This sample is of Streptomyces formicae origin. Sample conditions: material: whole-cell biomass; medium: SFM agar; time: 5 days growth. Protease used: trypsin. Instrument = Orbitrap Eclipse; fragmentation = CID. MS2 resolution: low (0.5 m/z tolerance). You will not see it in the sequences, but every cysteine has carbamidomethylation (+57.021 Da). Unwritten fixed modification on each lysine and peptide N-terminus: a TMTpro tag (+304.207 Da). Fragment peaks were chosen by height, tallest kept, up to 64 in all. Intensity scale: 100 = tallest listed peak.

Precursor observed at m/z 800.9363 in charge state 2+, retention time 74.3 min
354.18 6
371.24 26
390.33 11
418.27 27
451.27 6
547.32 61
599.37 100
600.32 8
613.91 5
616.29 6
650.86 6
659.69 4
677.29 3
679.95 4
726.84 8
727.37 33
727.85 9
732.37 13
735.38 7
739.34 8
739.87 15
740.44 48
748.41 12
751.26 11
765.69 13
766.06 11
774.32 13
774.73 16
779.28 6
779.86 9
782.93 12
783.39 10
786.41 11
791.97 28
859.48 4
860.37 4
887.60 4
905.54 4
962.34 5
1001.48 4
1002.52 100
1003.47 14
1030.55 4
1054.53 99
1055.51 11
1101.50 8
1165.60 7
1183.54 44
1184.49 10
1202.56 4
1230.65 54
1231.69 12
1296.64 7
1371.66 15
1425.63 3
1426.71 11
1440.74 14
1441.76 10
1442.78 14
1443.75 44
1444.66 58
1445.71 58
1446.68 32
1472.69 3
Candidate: IEPGWDVEPVR
Conf.: high, 99%
Mods: only the fixed ones
Elemental formula: C67[13C]7H114N16[15N]2O21
Monoisotopic mass: 1599.8581 Da
Mass error: -0.1 ppm
Bond coverage: 7 of 10
Source protein: o-succinylbenzoate synthase (KY5_7740, A0A291QMH2)
Location: 163-173
Observed mass: 1599.858 Da
Residues the ladder does not order: P3-W5, P9-V10
Interpreted peaks: y3-NH3 = 354.18, y3 = 371.24, a1 = 390.33, b1 = 418.27, b2 = 547.32, y5 = 599.37, y5 iso1 = 600.32, a3 = 616.29, p-H2O++ = 791.97, a5 = 859.48, b5 = 887.60, b6 = 1002.52, b6 iso1 = 1003.47, y9 = 1054.53, y9 iso1 = 1055.51, b7 = 1101.50, y10-H2O = 1165.60, y10 = 1183.54, y10 iso1 = 1184.49, a8 = 1202.56, b8 = 1230.65, b8 iso1 = 1231.69, b10 = 1426.71